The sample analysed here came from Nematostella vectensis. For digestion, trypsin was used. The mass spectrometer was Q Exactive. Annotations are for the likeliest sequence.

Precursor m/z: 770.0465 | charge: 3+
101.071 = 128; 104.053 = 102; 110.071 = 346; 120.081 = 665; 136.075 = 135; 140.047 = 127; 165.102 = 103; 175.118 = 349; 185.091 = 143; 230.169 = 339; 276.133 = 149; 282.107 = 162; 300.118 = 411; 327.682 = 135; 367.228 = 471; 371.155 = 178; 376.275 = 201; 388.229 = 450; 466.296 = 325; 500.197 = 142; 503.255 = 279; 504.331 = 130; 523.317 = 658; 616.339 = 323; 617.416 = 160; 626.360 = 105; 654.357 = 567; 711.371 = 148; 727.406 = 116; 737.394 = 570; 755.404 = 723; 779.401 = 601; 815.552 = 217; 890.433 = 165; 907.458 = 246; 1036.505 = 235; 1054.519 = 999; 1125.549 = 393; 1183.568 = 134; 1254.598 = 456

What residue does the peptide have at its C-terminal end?
Arginine, written R.

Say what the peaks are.
y1 +R = 175.12, y3 +NV = 388.23, y4 +D = 503.26, y5 +L = 616.34, y6 +Y = 779.40, y7 +Q = 907.46, y9 +EF = 1183.57, b1 +(tmt)-H = 367.23, b2 +V = 466.30, b3 +G = 523.32, b4 +M = 654.36, b4^2 = 327.68, b5 +T = 755.40, b8 +PSD = 1054.52, b9 +A = 1125.55, b10 +E = 1254.60, y7-NH3 = 890.43, b5-H2O = 737.39, b8-H2O = 1036.51, a4 = 626.36, a5 = 727.41, internal PS = 185.09, internal FQ = 276.13, internal PSD-H2O = 282.11, internal PSD = 300.12, internal PSDA = 371.16, internal PSDAE = 500.20, Imm-Q = 101.07, Imm-M = 104.05, Imm-H = 110.07, Imm-F = 120.08, Imm-Y = 136.08, whole tag = 230.17

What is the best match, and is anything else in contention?
(tmt)-HVGMTPSDAEFQYLDNVR [99%]

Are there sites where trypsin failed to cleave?
The peptide contains none.